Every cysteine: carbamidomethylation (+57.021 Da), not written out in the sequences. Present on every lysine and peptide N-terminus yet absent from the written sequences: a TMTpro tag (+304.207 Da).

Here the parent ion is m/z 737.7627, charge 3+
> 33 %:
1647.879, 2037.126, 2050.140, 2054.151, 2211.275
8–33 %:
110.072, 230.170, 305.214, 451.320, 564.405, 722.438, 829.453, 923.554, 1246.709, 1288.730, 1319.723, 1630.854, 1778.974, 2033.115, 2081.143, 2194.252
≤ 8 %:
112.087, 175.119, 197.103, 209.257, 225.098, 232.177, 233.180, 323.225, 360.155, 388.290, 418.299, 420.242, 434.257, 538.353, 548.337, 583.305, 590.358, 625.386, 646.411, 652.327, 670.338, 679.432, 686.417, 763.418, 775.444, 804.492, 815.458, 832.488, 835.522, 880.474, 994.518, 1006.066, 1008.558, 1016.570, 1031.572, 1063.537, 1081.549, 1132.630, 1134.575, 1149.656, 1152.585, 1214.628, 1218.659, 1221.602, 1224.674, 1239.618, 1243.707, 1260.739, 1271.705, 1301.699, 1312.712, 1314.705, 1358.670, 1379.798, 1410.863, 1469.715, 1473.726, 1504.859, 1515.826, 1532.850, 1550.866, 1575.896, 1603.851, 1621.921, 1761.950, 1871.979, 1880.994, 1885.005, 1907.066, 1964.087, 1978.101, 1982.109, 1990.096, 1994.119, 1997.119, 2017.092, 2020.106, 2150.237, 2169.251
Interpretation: ERLEAQTRPFDLK (0.99)
Modifications: only the fixed ones; Calculated mass: 2210.2668 Da; Error: -0.3 ppm; Share of listed intensity explained: 33%; Bonds covered: 8 of 12; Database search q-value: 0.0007; Order not fixed by the main ion series: L3-E4, A5-T7, P9-F10
What each peak is:
  112.09 imm(R-NH3)
  305.21 cleaved tag
  360.16 internal-PFD
  434.26 b1
  451.32 y1
  564.41 y2
  590.36 b2
  679.43 y3
  686.42 b3-NH3
  804.49 a4
  815.46 b4-NH3
  832.49 b4
  923.55 y5
  1132.63 b7
  1260.74 a8
  1271.71 b8-NH3
  1288.73 b8
  1379.80 y9
  1504.86 a10
  1515.83 b10-NH3
  1532.85 b10
  1621.92 y11
  1630.85 b11-NH3
  1647.88 b11
  2211.28 precursor

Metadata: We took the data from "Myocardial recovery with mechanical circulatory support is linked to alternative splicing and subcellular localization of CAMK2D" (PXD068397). Sample species: Homo sapiens. Proteolysis was carried out with trypsin. What were the spectra measured on? Q Exactive HF-X. The software merged each recognised isotope cluster into one peak at charge 1.